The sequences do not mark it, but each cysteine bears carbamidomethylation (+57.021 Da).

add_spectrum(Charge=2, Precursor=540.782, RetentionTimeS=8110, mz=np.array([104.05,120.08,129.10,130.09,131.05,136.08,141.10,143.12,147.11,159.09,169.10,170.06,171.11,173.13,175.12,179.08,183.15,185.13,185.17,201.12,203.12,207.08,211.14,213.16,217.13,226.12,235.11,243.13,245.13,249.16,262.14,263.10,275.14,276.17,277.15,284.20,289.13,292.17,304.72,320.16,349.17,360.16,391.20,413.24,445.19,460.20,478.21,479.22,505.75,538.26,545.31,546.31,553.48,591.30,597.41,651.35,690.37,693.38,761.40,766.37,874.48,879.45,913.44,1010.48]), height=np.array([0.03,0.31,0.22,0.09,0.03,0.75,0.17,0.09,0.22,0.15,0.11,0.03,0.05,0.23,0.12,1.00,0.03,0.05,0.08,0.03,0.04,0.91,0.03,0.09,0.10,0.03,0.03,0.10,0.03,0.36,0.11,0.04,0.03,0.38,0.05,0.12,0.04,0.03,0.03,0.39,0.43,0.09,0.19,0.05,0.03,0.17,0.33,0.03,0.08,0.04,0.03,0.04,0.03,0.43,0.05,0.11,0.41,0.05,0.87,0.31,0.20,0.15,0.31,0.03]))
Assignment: [Carbamyl]-YLAVIESDK (90%)
PTMs: carbamylation on the N-terminus
Bonds covered: 8 of 8
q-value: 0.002
Order not fixed by the main ion series: none
Fragment ions: 147.11 [y1+]; 262.14 [y2+]; 349.17 [y3+]; 478.21 [y4+]; 591.30 [y5+]; 690.37 [y6+]; 761.40 [y7+]; 874.48 [y8+]; 207.08 [b1+]; 320.16 [b2+]; 391.20 [b3+]; 129.10 [y1-H2O+]; 130.09 [y1-NH3+]; 460.20 [y4-H2O+]; 179.08 [a1+]; 292.17 [a2+]; 143.12 [internal AV-CO]; 171.11 [internal AV]; 185.13 [internal LA]; 185.17 [internal VI-CO]; 213.16 [internal VI]; 243.13 [internal IE]; 284.20 [internal LAV]; 413.24 [internal AVIE]; 445.19 [internal IESD]; 136.08 [immonium Y]

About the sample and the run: Digestion was done with trypsin. The peptides were measured on Q Exactive.